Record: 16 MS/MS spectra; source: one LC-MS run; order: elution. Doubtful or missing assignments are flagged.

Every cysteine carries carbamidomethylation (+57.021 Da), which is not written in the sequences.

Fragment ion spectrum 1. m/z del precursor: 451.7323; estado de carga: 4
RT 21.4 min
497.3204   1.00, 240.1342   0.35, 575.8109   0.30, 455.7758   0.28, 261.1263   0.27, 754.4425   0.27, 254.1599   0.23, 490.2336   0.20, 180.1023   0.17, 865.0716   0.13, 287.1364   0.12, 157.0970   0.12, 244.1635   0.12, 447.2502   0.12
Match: IM(ox)TQM(ox)QEGVEKPRPK 90%
Observed mass: 1802.900 Da; Order taken from the database: I1-M2, T3-Q4, M5-E7, G8-V9, E10-K11, P12-R13, P14-K15
Marked peaks:
| m/z | ion |
|---|---|
| 497.3204 | y_4+ |
| 575.8109 | y_10-NH3++ |
| 455.7758 | y_8++ |
| 261.1263 | b_2+ |
| 754.4425 | y_6+ |
| 254.1599 | PR internal |
| 490.2336 | b_4+ |
| 157.0970 | GV internal |
| 244.1635 | y_2+ |

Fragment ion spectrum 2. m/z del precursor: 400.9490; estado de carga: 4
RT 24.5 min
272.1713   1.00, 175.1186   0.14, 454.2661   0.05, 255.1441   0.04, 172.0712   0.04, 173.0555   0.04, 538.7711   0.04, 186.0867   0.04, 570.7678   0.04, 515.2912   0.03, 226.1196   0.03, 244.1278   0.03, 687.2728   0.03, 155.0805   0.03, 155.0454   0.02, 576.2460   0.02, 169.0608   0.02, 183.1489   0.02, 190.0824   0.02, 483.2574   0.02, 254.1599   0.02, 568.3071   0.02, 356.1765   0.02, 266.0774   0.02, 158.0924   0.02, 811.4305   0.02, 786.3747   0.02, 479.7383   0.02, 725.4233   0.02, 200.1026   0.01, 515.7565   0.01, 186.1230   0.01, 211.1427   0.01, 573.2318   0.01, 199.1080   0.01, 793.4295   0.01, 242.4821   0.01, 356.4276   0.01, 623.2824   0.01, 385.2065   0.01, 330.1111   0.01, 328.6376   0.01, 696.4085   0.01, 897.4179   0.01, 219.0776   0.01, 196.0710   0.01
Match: DGQAM(ox)DKNPLKDPR 90%
Observed mass: 1599.767 Da; Order taken from the database: D1-G2, Q3-N8, P9-L10, K11-D12
Marked peaks:
| m/z | ion |
|---|---|
| 272.1713 | y_2+ |
| 175.1186 | y_1+ |
| 454.2661 | PLKD internal |
| 255.1441 | y_2-NH3+ |
| 173.0555 | b_2+ |
| 186.0867 | GQ internal |
| 515.2912 | y_4+ |
| 244.1278 | DK internal |
| 155.0454 | b_2-H2O+ |
| 183.1489 | PL-CO internal |
| 254.1599 | y_2-H2O+ |
| 158.0924 | y_1-NH3+ |
| 725.4233 | y_6+ |
| 200.1026 | QA internal |
| 211.1427 | PL internal |
| 242.4821 | y_6+++ |
| 219.0776 | AM(ox) internal |

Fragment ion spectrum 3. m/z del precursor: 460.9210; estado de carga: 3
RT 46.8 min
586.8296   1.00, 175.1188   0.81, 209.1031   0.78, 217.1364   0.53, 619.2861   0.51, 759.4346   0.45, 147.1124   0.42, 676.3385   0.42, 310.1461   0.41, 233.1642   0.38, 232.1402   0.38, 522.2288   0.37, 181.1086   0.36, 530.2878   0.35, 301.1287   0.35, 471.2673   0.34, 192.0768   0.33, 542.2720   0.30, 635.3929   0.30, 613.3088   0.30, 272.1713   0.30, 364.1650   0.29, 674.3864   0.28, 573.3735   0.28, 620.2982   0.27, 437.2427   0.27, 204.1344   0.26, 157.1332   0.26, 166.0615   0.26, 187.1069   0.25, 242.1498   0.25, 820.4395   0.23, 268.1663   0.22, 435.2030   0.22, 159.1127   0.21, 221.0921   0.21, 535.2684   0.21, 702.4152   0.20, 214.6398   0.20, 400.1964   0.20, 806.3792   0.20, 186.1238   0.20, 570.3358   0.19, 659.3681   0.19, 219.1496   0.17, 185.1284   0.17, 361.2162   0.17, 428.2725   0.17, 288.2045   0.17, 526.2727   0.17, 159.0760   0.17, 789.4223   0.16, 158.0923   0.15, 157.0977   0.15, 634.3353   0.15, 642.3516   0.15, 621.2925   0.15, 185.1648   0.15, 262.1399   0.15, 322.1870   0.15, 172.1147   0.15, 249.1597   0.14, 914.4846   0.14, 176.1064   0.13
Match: AHLQFQLDRPR 99%
Observed mass: 1379.741 Da; Order taken from the database: Q4-D8
Marked peaks:
| m/z | ion |
|---|---|
| 586.8296 | y_9++ |
| 175.1188 | y_1+ |
| 209.1031 | b_2+ |
| 181.1086 | a_2+ |
| 530.2878 | y_8++ |
| 272.1713 | y_2+ |
| 437.2427 | y_10+++ |
| 820.4395 | b_7-H2O+ |
| 214.6398 | y_3++ |
| 428.2725 | y_3+ |
| 526.2727 | y_4-NH3+ |
| 158.0923 | y_1-NH3+ |
| 322.1870 | b_3+ |
| 914.4846 | y_7-NH3+ |

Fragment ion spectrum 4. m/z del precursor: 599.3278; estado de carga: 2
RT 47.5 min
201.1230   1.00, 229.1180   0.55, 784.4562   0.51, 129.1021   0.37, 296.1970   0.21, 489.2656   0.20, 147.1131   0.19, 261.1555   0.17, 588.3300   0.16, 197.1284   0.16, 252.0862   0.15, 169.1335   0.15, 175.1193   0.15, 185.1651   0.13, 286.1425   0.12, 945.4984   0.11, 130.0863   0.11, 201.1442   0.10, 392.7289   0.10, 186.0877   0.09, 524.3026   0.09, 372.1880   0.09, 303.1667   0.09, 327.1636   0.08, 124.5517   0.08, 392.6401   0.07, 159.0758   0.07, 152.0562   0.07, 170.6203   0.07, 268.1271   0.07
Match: DLGQPVVVENK 99%
Observed mass: 1196.641 Da; Order taken from the database: D1-L2, P5-V6, V8-E9
Marked peaks:
| m/z | ion |
|---|---|
| 201.1230 | a_2+ |
| 229.1180 | b_2+ |
| 784.4562 | y_7+ |
| 129.1021 | y_1-H2O+ |
| 296.1970 | PVV internal |
| 489.2656 | y_4+ |
| 147.1131 | y_1+ |
| 261.1555 | y_2+ |
| 588.3300 | y_5+ |
| 197.1284 | PV internal |
| 169.1335 | PV-CO internal |
| 286.1425 | b_3+ |
| 130.0863 | y_1-NH3+ |
| 392.7289 | y_7++ |
| 186.0877 | GQ internal |
| 372.1880 | y_3-H2O+ |
| 268.1271 | b_3-H2O+ |

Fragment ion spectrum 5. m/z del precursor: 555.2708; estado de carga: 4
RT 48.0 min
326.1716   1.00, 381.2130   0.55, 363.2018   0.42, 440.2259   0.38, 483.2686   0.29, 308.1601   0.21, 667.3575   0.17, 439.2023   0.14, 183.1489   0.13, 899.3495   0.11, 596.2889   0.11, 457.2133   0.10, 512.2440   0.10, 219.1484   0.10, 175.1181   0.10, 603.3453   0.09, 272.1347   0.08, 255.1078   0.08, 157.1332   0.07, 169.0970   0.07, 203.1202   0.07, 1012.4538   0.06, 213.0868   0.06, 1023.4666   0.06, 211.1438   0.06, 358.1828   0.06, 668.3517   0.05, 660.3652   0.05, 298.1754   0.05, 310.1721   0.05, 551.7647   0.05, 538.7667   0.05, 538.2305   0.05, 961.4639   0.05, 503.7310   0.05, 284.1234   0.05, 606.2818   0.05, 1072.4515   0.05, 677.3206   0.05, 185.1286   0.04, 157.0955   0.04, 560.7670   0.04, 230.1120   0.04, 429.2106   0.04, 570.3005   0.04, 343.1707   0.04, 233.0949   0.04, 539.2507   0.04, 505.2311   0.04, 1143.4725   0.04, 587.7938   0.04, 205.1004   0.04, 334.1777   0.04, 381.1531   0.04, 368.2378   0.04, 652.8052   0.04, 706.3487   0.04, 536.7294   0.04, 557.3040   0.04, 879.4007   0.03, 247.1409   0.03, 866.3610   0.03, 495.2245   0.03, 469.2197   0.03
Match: KLGHNEQDTPAMTQPLM(ox)YK 90%
Observed mass: 2217.054 Da; Order taken from the database: K1-T9, M12-Q14, Y18-K19
Marked peaks:
| m/z | ion |
|---|---|
| 440.2259 | y_7-NH3++ |
| 667.3575 | y_5+ |
| 439.2023 | y_3-H2O+ |
| 596.2889 | b_11++ |
| 457.2133 | y_3+ |
| 512.2440 | b_9++ |
| 603.3453 | y_5-CH4SO+ |
| 1023.4666 | b_9+ |
| 310.1721 | y_2+ |
| 551.7647 | b_10-H2O++ |
| 503.7310 | b_9-NH3++ |
| 560.7670 | b_10++ |
| 570.3005 | y_4+ |
| 334.1777 | y_5++ |
| 652.8052 | b_12-H2O++ |

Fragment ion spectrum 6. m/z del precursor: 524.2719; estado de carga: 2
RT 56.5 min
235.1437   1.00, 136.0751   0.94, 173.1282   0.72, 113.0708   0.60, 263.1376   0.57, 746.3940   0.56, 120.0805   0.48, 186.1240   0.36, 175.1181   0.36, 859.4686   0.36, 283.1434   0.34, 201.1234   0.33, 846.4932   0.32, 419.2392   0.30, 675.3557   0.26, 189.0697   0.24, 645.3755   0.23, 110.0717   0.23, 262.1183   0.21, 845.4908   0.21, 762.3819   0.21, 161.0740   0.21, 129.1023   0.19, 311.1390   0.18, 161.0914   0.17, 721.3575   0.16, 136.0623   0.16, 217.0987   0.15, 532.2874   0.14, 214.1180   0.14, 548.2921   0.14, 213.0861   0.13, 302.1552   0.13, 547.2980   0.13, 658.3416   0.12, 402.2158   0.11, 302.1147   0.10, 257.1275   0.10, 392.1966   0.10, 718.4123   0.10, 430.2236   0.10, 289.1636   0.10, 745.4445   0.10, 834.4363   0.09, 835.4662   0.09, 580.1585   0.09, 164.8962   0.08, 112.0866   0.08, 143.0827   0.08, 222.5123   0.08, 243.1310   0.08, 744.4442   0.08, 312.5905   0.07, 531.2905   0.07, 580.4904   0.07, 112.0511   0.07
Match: GMLAQQPFR 99%
Observed mass: 1046.529 Da; Order taken from the database: G1-M2, P7-F8
Marked peaks:
| m/z | ion |
|---|---|
| 746.3940 | y_6+ |
| 120.0805 | immonium F |
| 175.1181 | y_1+ |
| 859.4686 | y_7+ |
| 419.2392 | y_3+ |
| 675.3557 | y_5+ |
| 189.0697 | b_2+ |
| 161.0740 | a_2+ |
| 302.1552 | b_3+ |
| 547.2980 | y_4+ |
| 402.2158 | y_3-NH3+ |
| 112.0866 | immonium R-NH3 |

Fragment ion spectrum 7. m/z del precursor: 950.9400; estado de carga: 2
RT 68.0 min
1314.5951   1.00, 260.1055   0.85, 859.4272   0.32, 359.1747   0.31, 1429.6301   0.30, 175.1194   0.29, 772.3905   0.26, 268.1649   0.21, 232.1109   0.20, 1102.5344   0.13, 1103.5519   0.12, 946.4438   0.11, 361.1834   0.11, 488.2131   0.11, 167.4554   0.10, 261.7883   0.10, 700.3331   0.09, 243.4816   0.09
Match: VCVLDPDQDSPAGSVADR 90%
Observed mass: 1899.865 Da; Order taken from the database: V1-C2, P6-D9, P11-V15, A16-D17
Marked peaks:
| m/z | ion |
|---|---|
| 1314.5951 | y_13+ |
| 260.1055 | b_2+ |
| 859.4272 | y_9+ |
| 359.1747 | b_3+ |
| 1429.6301 | y_14+ |
| 175.1194 | y_1+ |
| 772.3905 | y_8+ |
| 232.1109 | a_2+ |
| 361.1834 | y_3+ |

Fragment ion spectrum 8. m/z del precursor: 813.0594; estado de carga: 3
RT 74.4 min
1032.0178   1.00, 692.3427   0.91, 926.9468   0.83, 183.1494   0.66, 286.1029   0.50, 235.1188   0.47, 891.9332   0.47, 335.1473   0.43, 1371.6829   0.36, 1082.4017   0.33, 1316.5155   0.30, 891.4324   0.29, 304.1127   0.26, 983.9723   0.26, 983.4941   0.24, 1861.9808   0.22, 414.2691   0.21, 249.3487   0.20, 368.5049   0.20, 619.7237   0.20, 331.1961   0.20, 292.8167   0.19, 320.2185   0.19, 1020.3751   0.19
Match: SDTAPIASSAPVTFERDPEQYR 90%
Observed mass: 2436.156 Da; Order taken from the database: S1-T3, S8-D17, P18-R22
Marked peaks:
| m/z | ion |
|---|---|
| 1032.0178 | y_18++ |
| 692.3427 | y_5+ |
| 926.9468 | y_16++ |
| 286.1029 | b_3-H2O+ |
| 891.9332 | y_15++ M+1 |
| 891.4324 | y_15++ |
| 304.1127 | b_3+ |
| 983.4941 | y_17++ |

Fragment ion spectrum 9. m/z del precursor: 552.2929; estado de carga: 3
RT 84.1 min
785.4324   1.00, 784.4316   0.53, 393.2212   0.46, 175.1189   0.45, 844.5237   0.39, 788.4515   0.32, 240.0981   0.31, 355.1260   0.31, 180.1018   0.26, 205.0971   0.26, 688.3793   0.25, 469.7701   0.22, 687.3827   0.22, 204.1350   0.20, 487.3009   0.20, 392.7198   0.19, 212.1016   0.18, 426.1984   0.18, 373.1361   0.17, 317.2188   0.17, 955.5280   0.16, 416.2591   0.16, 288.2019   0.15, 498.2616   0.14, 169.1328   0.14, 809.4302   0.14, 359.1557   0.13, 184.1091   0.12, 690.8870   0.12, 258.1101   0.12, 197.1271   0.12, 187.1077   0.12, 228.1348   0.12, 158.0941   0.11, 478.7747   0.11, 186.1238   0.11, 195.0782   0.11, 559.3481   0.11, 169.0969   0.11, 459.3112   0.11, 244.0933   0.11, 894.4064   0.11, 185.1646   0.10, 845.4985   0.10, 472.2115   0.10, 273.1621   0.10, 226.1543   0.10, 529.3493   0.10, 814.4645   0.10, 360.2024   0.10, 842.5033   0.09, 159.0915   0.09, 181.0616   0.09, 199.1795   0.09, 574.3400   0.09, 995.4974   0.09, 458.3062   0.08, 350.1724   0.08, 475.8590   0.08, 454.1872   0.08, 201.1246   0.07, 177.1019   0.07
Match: EQDVINPATQELLGK 99%
Observed mass: 1653.857 Da; Order taken from the database: E1-Q2, I5-N6, P7-A8, T9-Q10, E11-L12, G14-K15
Marked peaks:
| m/z | ion |
|---|---|
| 788.4515 | y_7+ |
| 240.0981 | b_2-H2O+ |
| 355.1260 | b_3-H2O+ |
| 469.7701 | y_9-H2O++ |
| 204.1350 | y_2+ |
| 373.1361 | b_3+ |
| 317.2188 | y_3+ |
| 359.1557 | TQE internal |
| 258.1101 | b_2+ |
| 187.1077 | y_2-NH3+ |
| 478.7747 | y_9++ |
| 186.1238 | y_2-H2O+ |
| 559.3481 | y_5+ |
| 472.2115 | b_4+ |

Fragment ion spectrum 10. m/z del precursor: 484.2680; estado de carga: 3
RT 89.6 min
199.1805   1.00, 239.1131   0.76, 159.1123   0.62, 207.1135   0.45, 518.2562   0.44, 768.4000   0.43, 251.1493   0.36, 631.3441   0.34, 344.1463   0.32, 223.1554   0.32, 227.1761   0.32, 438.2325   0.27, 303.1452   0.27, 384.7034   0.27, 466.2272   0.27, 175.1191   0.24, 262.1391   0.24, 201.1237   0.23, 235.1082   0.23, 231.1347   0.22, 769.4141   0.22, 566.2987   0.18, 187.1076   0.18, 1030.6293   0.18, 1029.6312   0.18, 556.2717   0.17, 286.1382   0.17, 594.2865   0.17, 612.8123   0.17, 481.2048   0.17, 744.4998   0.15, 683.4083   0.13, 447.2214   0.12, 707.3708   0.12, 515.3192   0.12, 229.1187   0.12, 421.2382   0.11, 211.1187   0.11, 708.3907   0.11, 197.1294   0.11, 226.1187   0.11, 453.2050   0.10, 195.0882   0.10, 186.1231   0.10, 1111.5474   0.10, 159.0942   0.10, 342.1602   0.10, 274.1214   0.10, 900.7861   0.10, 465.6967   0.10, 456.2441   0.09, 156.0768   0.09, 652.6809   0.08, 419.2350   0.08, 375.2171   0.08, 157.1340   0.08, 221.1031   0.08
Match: LLLDDIHLAGQDK 99%
Observed mass: 1449.782 Da; Order taken from the database: D4-I6, G10-Q11, D12-K13
Marked peaks:
| m/z | ion |
|---|---|
| 199.1805 | a_2+ |
| 518.2562 | y_5+ |
| 768.4000 | y_7+ |
| 631.3441 | y_6+ |
| 344.1463 | LDD internal |
| 227.1761 | b_2+ |
| 384.7034 | y_7++ |
| 262.1391 | y_2+ |
| 556.2717 | y_10++ |
| 612.8123 | y_11++ |
| 481.2048 | DDIH internal |
| 683.4083 | b_6+ |
| 447.2214 | y_4+ |
| 1111.5474 | y_10+ |

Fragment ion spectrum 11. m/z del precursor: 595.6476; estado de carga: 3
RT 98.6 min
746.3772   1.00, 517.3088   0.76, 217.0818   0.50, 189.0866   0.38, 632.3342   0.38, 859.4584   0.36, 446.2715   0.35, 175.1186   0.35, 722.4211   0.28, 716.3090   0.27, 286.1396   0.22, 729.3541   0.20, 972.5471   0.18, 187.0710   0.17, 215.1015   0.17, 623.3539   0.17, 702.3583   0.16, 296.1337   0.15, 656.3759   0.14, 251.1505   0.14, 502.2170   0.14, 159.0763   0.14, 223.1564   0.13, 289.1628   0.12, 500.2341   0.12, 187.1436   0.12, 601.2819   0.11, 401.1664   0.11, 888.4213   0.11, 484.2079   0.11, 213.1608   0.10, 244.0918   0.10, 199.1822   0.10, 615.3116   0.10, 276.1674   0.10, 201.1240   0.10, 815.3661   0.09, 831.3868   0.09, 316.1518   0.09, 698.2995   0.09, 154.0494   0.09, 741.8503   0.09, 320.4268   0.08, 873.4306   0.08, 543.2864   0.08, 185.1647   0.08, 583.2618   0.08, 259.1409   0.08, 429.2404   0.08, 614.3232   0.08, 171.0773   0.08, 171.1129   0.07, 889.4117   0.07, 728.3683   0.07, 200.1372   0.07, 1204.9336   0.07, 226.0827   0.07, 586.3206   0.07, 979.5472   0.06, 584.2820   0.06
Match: FPQGLLLQGEGQLDNR 90%
Observed mass: 1783.921 Da; Order taken from the database: F1-L5, L7-Q8, G11-Q12, L13-D14
Marked peaks:
| m/z | ion |
|---|---|
| 175.1186 | y_1+ |
| 702.3583 | y_6+ |
| 656.3759 | b_6+ |
| 289.1628 | y_2+ |
| 500.2341 | y_9-NH3++ |
| 888.4213 | y_8+ |
| 831.3868 | y_7+ |
| 543.2864 | b_5+ |
| 259.1409 | y_4++ |

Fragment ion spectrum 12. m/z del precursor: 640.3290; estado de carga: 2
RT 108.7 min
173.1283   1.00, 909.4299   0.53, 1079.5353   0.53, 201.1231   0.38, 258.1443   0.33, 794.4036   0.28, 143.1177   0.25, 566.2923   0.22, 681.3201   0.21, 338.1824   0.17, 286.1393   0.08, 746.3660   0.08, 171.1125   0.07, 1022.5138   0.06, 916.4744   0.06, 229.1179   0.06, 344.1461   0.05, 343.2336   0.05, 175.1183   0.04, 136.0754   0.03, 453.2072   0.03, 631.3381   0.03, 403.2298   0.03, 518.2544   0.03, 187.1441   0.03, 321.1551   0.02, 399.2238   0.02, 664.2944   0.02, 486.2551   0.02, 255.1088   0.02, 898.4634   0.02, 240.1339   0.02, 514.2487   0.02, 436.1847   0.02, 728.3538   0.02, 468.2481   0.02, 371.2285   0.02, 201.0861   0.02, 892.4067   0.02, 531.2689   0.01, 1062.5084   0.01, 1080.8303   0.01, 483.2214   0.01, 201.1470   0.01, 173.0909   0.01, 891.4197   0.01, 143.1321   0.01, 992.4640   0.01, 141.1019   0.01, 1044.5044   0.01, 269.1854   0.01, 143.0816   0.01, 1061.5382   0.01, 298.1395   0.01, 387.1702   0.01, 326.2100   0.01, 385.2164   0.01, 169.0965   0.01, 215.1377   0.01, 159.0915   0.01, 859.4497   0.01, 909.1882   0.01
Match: SLGIDIDLDRY 99%
Observed mass: 1278.643 Da; Order taken from the database: S1-L2, R10-Y11
Marked peaks:
| m/z | ion |
|---|---|
| 173.1283 | a_2+ |
| 909.4299 | y_7+ |
| 1079.5353 | y_9+ |
| 201.1231 | b_2+ |
| 258.1443 | b_3+ |
| 794.4036 | y_6+ |
| 143.1177 | LG-CO internal |
| 566.2923 | y_4+ |
| 681.3201 | y_5+ |
| 338.1824 | y_2+ |
| 286.1393 | GID internal |
| 171.1125 | LG internal |
| 1022.5138 | y_8+ |
| 229.1179 | ID internal |
| 344.1461 | DID internal |
| 343.2336 | a_4+ |
| 136.0754 | immonium Y |
| 453.2072 | y_3+ |
| 321.1551 | y_2-NH3+ |
| 399.2238 | LGID internal |
| 664.2944 | y_5-NH3+ |
| 486.2551 | b_5+ |
| 240.1339 | b_3-H2O+ |
| 436.1847 | y_3-NH3+ |
| 468.2481 | b_5-H2O+ |
| 371.2285 | b_4+ |
| 892.4067 | y_7-NH3+ |
| 531.2689 | y_9-H2O++ |
| 1062.5084 | y_9-NH3+ |
| 891.4197 | y_7-H2O+ |
| 385.2164 | LDR internal |

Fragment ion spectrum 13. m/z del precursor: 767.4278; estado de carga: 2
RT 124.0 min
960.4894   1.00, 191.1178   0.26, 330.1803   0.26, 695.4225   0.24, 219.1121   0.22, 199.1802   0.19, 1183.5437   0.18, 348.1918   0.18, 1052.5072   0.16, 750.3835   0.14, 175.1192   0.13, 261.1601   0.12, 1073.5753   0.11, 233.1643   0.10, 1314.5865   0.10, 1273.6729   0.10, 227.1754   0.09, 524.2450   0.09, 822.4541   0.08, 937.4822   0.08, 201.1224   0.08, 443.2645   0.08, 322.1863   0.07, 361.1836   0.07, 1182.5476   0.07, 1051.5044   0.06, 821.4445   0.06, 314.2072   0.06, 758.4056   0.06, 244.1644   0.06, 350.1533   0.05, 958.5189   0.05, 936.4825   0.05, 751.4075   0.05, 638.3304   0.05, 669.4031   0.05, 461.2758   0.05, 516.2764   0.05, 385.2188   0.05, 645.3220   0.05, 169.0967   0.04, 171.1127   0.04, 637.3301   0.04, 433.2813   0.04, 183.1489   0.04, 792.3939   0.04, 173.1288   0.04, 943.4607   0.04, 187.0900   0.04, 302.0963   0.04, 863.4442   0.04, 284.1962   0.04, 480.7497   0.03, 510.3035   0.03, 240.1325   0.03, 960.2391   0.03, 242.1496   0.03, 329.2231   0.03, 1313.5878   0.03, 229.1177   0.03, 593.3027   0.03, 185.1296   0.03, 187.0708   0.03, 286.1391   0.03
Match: IFSLLPAAQAAEFR 99%
Observed mass: 1532.841 Da; Order taken from the database: I1-F2, A8-Q9, A10-E12
Marked peaks:
| m/z | ion |
|---|---|
| 960.4894 | y_9+ |
| 330.1803 | b_3-H2O+ |
| 348.1918 | b_3+ |
| 175.1192 | y_1+ |
| 261.1601 | b_2+ |
| 1073.5753 | y_10+ |
| 233.1643 | a_2+ |
| 201.1224 | SL internal |
| 443.2645 | b_4-H2O+ |
| 322.1863 | y_2+ |
| 314.2072 | SLL internal |
| 461.2758 | b_4+ |
| 169.0967 | PA internal |
| 433.2813 | a_4+ |
| 792.3939 | y_7+ |
| 173.1288 | SL-CO internal |
| 943.4607 | y_9-NH3+ |
| 863.4442 | y_8+ |
| 480.7497 | y_9++ |
| 240.1325 | PAA internal |
| 593.3027 | y_5+ |
Another precursor seems to contribute: IIGIDLGTTNSCVSILEGNTPK, charge 3, m/z 768.07; its peaks: b_2+ 227.1754, y_2+ 244.1644, b_3+ 284.1962, y_5+ 516.2764, y_6+ 645.3220, y_7+ 758.4056, y_9+ 958.5189

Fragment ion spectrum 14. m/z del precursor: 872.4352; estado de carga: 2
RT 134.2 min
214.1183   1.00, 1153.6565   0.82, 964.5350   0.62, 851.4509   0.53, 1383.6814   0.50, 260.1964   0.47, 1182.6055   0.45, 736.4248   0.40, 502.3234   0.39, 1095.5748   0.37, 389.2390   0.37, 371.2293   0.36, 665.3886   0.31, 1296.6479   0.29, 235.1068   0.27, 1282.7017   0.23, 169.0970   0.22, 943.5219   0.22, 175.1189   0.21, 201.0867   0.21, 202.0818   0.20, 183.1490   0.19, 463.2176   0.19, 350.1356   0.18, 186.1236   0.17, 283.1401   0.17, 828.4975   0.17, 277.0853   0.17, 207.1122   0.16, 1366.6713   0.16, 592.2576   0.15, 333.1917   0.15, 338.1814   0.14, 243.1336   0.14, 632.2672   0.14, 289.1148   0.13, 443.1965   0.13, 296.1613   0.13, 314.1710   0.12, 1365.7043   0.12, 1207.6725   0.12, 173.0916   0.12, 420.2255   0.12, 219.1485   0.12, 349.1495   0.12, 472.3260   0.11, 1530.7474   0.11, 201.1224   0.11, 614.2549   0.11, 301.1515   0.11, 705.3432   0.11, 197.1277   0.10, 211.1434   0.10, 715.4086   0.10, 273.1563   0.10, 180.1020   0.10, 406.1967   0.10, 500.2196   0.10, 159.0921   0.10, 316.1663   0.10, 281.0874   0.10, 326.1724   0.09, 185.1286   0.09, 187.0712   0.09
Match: GGVFSNSMLDAYIELK 99%
Observed mass: 1742.856 Da; Order taken from the database: G1-V3, L15-K16
Marked peaks:
| m/z | ion |
|---|---|
| 214.1183 | b_3+ |
| 964.5350 | y_8+ |
| 851.4509 | y_7+ |
| 1383.6814 | y_12+ |
| 260.1964 | y_2+ |
| 1182.6055 | y_10+ |
| 736.4248 | y_6+ |
| 502.3234 | y_4+ |
| 1095.5748 | y_9+ |
| 389.2390 | y_3+ |
| 371.2293 | y_3-H2O+ |
| 665.3886 | y_5+ |
| 1296.6479 | y_11+ |
| 235.1068 | FS internal |
| 202.0818 | SN internal |
| 463.2176 | LDAY internal |
| 350.1356 | DAY internal |
| 186.1236 | a_3+ |
| 207.1122 | FS-CO internal |
| 243.1336 | IE internal |
| 632.2672 | b_7-NH3+ |
| 289.1148 | SNS internal |
| 349.1495 | FSN internal |
| 1530.7474 | y_13+ |
| 406.1967 | YIE internal |
| 187.0712 | DA internal |

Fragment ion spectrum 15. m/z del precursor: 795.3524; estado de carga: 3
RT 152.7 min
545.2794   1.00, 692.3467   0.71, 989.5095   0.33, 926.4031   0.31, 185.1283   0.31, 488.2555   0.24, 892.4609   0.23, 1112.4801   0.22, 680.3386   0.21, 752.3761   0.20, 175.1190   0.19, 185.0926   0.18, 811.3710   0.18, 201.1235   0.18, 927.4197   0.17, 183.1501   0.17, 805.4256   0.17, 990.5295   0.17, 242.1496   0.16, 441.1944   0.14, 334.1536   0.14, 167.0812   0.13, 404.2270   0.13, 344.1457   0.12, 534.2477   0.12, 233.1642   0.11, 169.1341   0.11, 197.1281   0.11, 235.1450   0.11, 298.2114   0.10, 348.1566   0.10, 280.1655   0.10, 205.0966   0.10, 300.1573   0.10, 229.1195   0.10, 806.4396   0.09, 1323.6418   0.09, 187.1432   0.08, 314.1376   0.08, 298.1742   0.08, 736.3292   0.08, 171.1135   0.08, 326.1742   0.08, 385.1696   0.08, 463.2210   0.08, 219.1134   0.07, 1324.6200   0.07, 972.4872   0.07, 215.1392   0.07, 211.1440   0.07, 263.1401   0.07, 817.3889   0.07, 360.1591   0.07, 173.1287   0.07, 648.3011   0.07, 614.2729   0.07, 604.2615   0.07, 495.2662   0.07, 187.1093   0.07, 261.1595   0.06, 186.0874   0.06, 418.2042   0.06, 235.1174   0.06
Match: GM(ox)NDMLPTDAPLWDMFESAAR 50%; else GMNDM(ox)LPTDAPLWDMFESAAR 40%
Observed mass: 2383.035 Da
Marked peaks (top candidate):
| m/z | ion |
|---|---|
| 926.4031 | y_8+ |
| 1112.4801 | y_9+ |
| 680.3386 | y_6+ |
| 175.1190 | y_1+ |
| 811.3710 | y_7+ |
| 404.2270 | y_4+ |

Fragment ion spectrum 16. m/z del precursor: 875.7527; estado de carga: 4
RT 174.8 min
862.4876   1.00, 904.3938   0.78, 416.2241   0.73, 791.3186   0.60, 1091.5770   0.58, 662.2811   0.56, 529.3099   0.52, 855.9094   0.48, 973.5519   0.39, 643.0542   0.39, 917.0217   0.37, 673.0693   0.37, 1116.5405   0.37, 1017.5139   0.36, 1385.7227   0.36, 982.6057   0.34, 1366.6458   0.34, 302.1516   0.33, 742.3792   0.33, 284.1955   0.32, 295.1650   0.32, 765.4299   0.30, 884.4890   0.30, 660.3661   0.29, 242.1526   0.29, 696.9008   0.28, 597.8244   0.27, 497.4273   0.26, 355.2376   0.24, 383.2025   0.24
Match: ALVTQLVTRPPGALVDSLLAVALALLLEGEEGDR 60%
Observed mass: 3498.982 Da
Marked peaks:
| m/z | ion |
|---|---|
| 904.3938 | y_8+ |
| 791.3186 | y_7+ |
| 662.2811 | y_6+ |
| 1385.7227 | y_13+ |
| 982.6057 | b_9+ |
| 284.1955 | b_3+ |
Another precursor seems to contribute: AVMLAANAIVAGEAEIVVAGGMENMSAAPHVLPGSR, charge 4, m/z 876.70; its peaks: b_3+ 302.1516, y_4+ 416.2241, y_5+ 529.3099, y_8+ 862.4876

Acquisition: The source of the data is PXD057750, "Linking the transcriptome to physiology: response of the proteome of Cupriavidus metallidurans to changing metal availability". The origin of the sample is Cupriavidus metallidurans CH34. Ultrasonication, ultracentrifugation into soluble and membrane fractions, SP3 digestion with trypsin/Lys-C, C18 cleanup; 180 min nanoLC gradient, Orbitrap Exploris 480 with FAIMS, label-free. Conditions of this sample: medium: Tris-buffered mineral salt medium with sodium gluconate. Protease used: trypsin. Spectra from Orbitrap Exploris 480, fragmentation method HCD.